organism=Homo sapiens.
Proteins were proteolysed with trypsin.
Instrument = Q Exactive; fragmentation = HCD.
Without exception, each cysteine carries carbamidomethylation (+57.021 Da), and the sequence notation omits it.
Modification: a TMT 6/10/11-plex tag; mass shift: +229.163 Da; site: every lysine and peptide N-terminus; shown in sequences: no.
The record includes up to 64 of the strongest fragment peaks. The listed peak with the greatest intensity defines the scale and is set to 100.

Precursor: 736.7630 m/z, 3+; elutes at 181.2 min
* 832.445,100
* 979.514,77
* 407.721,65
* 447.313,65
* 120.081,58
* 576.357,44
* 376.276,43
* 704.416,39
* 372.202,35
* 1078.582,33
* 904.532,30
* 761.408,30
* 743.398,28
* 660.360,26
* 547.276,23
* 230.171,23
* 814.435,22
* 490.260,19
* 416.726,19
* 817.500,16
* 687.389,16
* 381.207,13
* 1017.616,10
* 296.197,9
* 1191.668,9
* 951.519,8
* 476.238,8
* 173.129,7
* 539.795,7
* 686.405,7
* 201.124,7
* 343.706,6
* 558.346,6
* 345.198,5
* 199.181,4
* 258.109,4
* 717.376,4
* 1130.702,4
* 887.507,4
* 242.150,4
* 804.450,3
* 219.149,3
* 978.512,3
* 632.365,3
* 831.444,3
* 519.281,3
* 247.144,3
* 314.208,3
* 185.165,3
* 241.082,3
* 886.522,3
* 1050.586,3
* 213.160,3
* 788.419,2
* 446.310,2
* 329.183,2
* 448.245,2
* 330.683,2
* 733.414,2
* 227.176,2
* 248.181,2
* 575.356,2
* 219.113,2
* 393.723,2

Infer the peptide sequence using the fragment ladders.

Neutral mass 2207.267 Da (precursor m/z 736.7630, 3+).

y series | from C-terminus | start H2O + H+ (19.018):
y1 376.276: +357.258 = K(+229.16)
y2 447.313: +71.037 = A
y3 576.357: +129.044 = E
y4 704.416: +128.059 = Q
y5 817.500: +113.084 = L/I
y6 904.532: +87.032 = S
y7 1017.616: +113.084 = L/I
y8 1130.702: +113.086 = L/I
Intact peptide (MH+) less the final y ion: 1077.57 = unidentified residues

b ladder as read from the N-terminus, with a proton (1.007) as the base:
b1 345.198: +344.191 = D with the terminal +229.16
b2 476.238: +131.040 = M
b3 547.276: +71.038 = A
b4 660.360: +113.084 = L/I
b5 761.408: +101.048 = T
b6 832.445: +71.037 = A
b7 979.514: +147.069 = F
b8 1078.582: +99.068 = V
b9 1191.668: +113.086 = L/I

Answer: the peptide is DMALTAFVLISLQEAK, with calculated mass 2207.264 Da. The ladders do not distinguish L from I.

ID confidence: 99%
Interpreted peaks:
m/z 376.276: y1
m/z 447.313: y2
m/z 576.357: y3
m/z 704.416: y4
m/z 817.500: y5
m/z 904.532: y6
m/z 1017.616: y7
m/z 1130.702: y8
m/z 345.198: b1
m/z 476.238: b2
m/z 547.276: b3
m/z 660.360: b4
m/z 761.408: b5
m/z 832.445: b6
m/z 979.514: b7
m/z 1078.582: b8
m/z 1191.668: b9
m/z 558.346: y3-H2O
m/z 686.405: y4-H2O
m/z 687.389: y4-NH3
m/z 343.706: y4-H2O++
m/z 886.522: y6-H2O
m/z 887.507: y6-NH3
m/z 743.398: b5-H2O
m/z 814.435: b6-H2O
m/z 448.245: a2
m/z 519.281: a3
m/z 632.365: a4
m/z 733.414: a5
m/z 804.450: a6
m/z 951.519: a7
m/z 1050.586: a8
m/z 173.129: int IS-CO
m/z 185.165: int VL-CO
m/z 199.181: int LI-CO
m/z 201.124: int IS
m/z 213.160: int VL
m/z 219.113: int AF
m/z 219.149: int FV-CO
m/z 227.176: int LI
m/z 242.150: int LQ
m/z 247.144: int FV
m/z 258.109: int QE
m/z 296.197: int LIS-H2O
m/z 314.208: int LIS
m/z 329.183: int SLQ
m/z 120.081: immonium F
m/z 230.171: tag ion